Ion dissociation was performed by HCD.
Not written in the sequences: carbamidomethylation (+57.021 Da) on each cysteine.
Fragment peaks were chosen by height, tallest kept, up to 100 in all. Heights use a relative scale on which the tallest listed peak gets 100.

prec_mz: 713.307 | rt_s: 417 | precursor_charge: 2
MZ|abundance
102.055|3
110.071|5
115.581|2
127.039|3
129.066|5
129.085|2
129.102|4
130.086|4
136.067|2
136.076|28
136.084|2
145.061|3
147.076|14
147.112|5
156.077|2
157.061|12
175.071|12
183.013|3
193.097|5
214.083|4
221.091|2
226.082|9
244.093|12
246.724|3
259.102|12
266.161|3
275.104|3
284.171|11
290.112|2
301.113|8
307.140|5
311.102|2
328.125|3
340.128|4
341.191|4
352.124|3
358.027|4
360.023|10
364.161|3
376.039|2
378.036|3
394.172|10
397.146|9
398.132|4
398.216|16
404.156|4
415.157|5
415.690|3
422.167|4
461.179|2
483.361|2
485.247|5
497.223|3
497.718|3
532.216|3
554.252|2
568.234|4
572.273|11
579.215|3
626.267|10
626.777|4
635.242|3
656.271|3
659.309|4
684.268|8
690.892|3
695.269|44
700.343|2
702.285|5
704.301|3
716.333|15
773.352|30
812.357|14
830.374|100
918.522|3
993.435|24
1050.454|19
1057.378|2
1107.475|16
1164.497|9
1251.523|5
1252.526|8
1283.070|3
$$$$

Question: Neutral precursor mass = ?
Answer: First m/z − 1.00728, then × 2: 1424.599 Da.

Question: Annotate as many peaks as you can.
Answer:
830.37  y10
773.35  y9
136.08  imm. Y
993.44  y11
1050.45  y12
1107.48  y13
398.22  y4
716.33  y8
812.36  y10-H2O
147.08  a2
259.10  int. SGGG
175.07  b2
157.06  b2-H2O
244.09  b3-H2O
284.17  y2
572.27  y6
626.27  y15++
1164.50  y14
301.11  b4-H2O
110.07  imm. H
193.10  int. GY-CO
415.16  b6-H2O
1251.52  y15
147.11  y1
485.25  y5
341.19  y3
129.10  y1-H2O
130.09  y1-NH3
659.31  y7
704.30  precursor-H2O++
497.22  y11++
635.24  b8-H2O
145.06  int. SG
415.69  y10++
266.16  y2-H2O
554.25  y13++
221.09  int. GY

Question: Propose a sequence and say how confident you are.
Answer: SSSGGGYGGGSSSGGHK
Confidence: firm, 99%
Also possible: nothing close

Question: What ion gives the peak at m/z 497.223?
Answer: Peak at m/z 497.223, assigned y11++: the last 11 residues (YGGGSSSGGHK), charge 2+.